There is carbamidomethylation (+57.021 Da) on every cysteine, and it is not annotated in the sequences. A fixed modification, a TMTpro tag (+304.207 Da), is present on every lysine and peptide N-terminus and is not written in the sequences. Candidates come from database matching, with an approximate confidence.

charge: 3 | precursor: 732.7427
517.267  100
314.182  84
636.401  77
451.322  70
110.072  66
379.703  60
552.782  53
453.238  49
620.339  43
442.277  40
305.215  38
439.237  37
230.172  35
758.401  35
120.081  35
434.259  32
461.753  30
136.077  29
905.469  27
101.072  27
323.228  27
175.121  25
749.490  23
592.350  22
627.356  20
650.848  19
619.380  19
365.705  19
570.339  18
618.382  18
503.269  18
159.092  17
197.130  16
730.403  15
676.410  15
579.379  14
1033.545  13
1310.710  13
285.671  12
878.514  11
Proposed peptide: HQGMFQALTEIGQK
Confidence: almost certain
Mods: only the fixed ones | Elemental formula: C85[13C]14H160N22[15N]4O27S | Monoisotopic mass: 2195.2018 Da | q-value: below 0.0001 | From protein: Solute carrier family 25 member 35 (Slc25a35, Q5SWT3) | Position in protein: 146-159 | Taxon: Mus musculus
Fragment assignments: 101.07 = imm Q | 110.07 = imm H | 120.08 = imm F | 285.67 = b2^2+ | 305.22 = cleaved tag | 314.18 = b3^2+ | 379.70 = b4^2+ | 442.28 = b1 | 451.32 = y1 | 453.24 = b5^2+ | 517.27 = b6^2+ | 552.78 = b7^2+ | 570.34 = b2 | 579.38 = y2 | 619.38 = y3-NH3 | 627.36 = b3 | 636.40 = y3 | 650.85 = b9-H2O^2+ | 730.40 = a4 | 749.49 = y4 | 758.40 = b4 | 905.47 = b5

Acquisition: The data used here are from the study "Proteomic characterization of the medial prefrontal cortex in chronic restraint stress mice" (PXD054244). The analysed material came from Mus musculus. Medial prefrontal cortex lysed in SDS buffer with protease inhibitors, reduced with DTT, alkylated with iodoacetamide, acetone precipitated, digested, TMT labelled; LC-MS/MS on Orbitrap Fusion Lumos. Recorded for this sample: material: medial prefrontal cortex. Digestion protease: trypsin. The spectra were recorded on Orbitrap Fusion Lumos.